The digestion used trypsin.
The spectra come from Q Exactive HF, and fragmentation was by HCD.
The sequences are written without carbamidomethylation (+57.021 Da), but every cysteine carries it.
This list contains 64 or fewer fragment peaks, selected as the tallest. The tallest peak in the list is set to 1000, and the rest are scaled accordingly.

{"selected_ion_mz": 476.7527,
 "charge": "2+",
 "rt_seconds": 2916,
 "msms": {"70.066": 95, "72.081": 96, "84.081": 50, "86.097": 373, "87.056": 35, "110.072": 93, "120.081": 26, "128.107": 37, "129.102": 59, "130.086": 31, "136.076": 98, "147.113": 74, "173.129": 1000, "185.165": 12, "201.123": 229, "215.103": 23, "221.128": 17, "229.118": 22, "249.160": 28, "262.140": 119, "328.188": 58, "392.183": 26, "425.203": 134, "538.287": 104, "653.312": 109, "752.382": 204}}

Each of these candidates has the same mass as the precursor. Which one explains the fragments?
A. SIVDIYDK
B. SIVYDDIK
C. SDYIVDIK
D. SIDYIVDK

Candidate A.

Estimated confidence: high, 99%
Assignments:
- 147.113: y1
- 262.140: y2
- 425.203: y3
- 538.287: y4
- 653.312: y5
- 752.382: y6
- 201.123: b2
- 129.102: y1-H2O
- 130.086: y1-NH3
- 173.129: a2
- 215.103: internal VD
- 229.118: internal DI
- 328.188: internal IVD
- 392.183: internal DIY
- 72.081: immonium V
- 84.081: immonium K-NH3
- 86.097: immonium L/I
- 136.076: immonium Y